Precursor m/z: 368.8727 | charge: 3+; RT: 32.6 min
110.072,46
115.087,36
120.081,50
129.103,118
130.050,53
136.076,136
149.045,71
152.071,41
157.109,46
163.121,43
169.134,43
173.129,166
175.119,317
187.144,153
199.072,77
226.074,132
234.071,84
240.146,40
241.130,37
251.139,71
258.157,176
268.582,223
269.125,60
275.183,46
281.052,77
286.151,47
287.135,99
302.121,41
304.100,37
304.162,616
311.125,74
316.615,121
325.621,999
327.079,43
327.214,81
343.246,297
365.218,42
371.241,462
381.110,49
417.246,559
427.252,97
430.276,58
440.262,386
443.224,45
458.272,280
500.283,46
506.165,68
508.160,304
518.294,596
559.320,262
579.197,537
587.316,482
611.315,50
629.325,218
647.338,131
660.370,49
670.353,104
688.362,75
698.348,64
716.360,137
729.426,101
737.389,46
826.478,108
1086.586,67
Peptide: RTISETIER, 0.99
Theoretical neutral mass: 1103.5935 Da; Precursor mass error: +2.5 ppm; Share of listed intensity explained: 55%; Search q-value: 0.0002; Species: Homo sapiens; Measured neutral mass: 1103.596 Da; Order not shown by the fragments: R1-T2
Peaks accounted for:
110.072,46 [?]
115.087,36 [?]
120.081,50 [?]
129.103,118 [?]
130.050,53 [?]
136.076,136 [?]
149.045,71 [?]
152.071,41 [?]
157.109,46 [y1-H2O]
163.121,43 [?]
169.134,43 [?]
173.129,166 [?]
175.119,317 [y1]
187.144,153 [?]
199.072,77 [?]
226.074,132 [?]
234.071,84 [?]
240.146,40 [b2-H2O]
241.130,37 [b2-NH3]
251.139,71 [y4-NH3(2+)]
258.157,176 [b2]
268.582,223 [?]
269.125,60 [?]
275.183,46 [?]
281.052,77 [?]
286.151,47 [y2-H2O]
287.135,99 [y2-NH3]
302.121,41 [?]
304.100,37 [?]
304.162,616 [y2]
311.125,74 [?]
316.615,121 [?]
325.621,999 [?]
327.079,43 [?]
327.214,81 [?]
343.246,297 [a3]
365.218,42 [?]
371.241,462 [b3]
381.110,49 [?]
417.246,559 [y3]
427.252,97 [?]
430.276,58 [a4]
440.262,386 [b4-H2O]
443.224,45 [?]
458.272,280 [b4]
500.283,46 [y4-H2O]
506.165,68 [?]
508.160,304 [?]
518.294,596 [y4]
559.320,262 [a5]
579.197,537 [?]
587.316,482 [b5]
611.315,50 [?]
629.325,218 [y5-H2O]
647.338,131 [y5]
660.370,49 [a6]
670.353,104 [b6-H2O]
688.362,75 [b6]
698.348,64 [?]
716.360,137 [y6-H2O]
729.426,101 [?]
737.389,46 [?]
826.478,108 [?]
1086.586,67 [?]

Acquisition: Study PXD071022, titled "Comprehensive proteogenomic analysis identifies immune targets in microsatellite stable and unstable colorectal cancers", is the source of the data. The sample material stems from Homo sapiens. Conditions of this sample: material: primary tumor tissue (colon); clinical group: colorectal adenocarcinoma; extract: HLA class I peptides (W6/32 immunoprecipitation). Measurement was carried out with no protease digestion. The experiment used Orbitrap Ascend as its mass spectrometer.